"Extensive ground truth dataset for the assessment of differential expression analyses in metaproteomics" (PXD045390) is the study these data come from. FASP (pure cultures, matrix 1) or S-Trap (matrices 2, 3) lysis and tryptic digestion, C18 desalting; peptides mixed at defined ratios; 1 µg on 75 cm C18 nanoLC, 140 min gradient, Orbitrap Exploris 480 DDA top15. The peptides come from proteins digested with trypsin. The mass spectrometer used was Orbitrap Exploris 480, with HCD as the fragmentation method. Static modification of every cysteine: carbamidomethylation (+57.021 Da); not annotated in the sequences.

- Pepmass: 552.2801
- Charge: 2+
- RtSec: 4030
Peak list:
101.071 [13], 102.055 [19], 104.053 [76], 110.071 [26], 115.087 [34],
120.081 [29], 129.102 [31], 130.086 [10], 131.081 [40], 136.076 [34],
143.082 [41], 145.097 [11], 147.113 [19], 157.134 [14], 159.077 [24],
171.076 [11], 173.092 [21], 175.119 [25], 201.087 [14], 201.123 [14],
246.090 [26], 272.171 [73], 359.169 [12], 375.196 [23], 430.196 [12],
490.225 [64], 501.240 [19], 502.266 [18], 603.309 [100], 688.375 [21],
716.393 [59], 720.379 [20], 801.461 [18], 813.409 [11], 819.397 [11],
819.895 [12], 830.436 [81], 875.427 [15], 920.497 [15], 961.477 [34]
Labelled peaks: imm(E) = 102.055, imm(M) = 104.053, a2 = 115.087, b2 = 143.082, int AE-28 = 173.092, y1 = 175.119, int AE = 201.087, int MN = 246.090, y3 = 375.196, y4 = 490.225, y5 = 603.309, y6 = 716.393, y7-17 = 813.409, y7 = 830.436, y8 = 961.477
Sequences that fit:
1) AAMNLIDAER (almost certain, 99%)
Modified residues: none | Molecular formula: C45H78N14O16S | Theoretical neutral mass: 1102.5441 Da | Error: +1.4 ppm | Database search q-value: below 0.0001 | Neutral mass: 1102.546 Da